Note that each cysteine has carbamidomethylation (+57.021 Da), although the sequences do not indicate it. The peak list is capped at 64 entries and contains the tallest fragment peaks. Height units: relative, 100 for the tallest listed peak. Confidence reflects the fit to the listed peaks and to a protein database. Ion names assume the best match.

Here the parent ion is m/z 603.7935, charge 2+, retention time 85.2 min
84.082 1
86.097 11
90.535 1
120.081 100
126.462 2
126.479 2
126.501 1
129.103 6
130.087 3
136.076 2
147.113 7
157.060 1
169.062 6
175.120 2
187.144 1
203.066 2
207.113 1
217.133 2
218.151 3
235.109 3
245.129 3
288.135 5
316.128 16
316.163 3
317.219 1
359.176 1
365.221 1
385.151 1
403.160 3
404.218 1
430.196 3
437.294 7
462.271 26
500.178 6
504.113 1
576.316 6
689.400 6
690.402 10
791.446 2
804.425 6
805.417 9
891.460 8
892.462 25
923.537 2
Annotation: y1 +K 147.11 | y2 +A 218.15 | y3 +F 365.22 | y4 +P 462.27 | y5 +N 576.32 | y6 +L 689.40 | y7 +D 804.43 | y8 +S 891.46 | b2 +AN(-nh3) 169.06 | b3 +F 316.13 | b4 +S 403.16 | y1-H2O 129.10 | y1-NH3 130.09 | b4-H2O 385.15 | b5-H2O 500.18 | a3 288.14 | SD internal 203.07 | FS-CO internal 207.11 | PF-CO internal 217.13 | FS internal 235.11 | PF internal 245.13 | SDLN internal 430.20 | imm. K-NH3 84.08 | imm. L/I 86.10 | imm. F 120.08
Best match: AN(-nh3)FSDLNPFAK (confidence 0.75) or something unlisted (confidence 0.25)
Neutral mass: 1205.572 Da

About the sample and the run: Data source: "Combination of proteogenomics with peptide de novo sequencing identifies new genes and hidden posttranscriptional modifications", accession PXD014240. Material from Sordaria macrospora was analysed. Recorded for this sample: strain: R19027 (wild type); genotype: wild type; genome: PRJNA391581; material: mycelium; time: 7 days; medium: BMM liquid medium; method: trypsin digestion, pH 8. Protease: trypsin.